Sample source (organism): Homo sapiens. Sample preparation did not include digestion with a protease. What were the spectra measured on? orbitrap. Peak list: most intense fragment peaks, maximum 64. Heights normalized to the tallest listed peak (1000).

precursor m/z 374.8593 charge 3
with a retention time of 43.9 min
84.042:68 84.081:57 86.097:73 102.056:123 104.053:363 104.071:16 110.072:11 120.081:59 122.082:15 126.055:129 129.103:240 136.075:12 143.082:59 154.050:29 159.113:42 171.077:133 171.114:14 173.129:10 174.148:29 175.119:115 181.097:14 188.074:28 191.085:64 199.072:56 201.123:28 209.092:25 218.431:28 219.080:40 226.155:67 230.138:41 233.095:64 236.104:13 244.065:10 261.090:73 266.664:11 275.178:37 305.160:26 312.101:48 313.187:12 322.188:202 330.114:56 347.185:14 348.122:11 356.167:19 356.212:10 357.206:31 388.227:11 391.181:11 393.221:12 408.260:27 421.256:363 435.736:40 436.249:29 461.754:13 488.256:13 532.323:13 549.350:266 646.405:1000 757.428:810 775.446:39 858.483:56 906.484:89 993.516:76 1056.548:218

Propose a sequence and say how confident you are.
ESMEPKVFR (firm, 99%)

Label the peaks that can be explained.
{"175.119": "y1", "322.188": "y2", "421.256": "y3", "549.350": "y4", "275.178": "y4(2+)", "646.405": "y5", "775.446": "y6", "388.227": "y6(2+)", "906.484": "y7", "993.516": "y8", "348.122": "b3", "305.160": "y2-NH3", "532.323": "y4-NH3", "266.664": "y4-NH3(2+)", "757.428": "y6-H2O", "488.256": "y8-H2O(2+)", "199.072": "b2-H2O", "330.114": "b3-H2O", "102.056": "a1", "191.085": "internal SM-CO", "219.080": "internal SM", "226.155": "internal PK", "233.095": "internal ME-CO", "261.090": "internal ME", "84.081": "imm. K-NH3", "104.053": "imm. M", "120.081": "imm. F"}

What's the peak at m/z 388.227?
That peak, m/z 388.227, is y6(2+): the last 6 residues (EPKVFR), charge 2+.

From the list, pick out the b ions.
b3.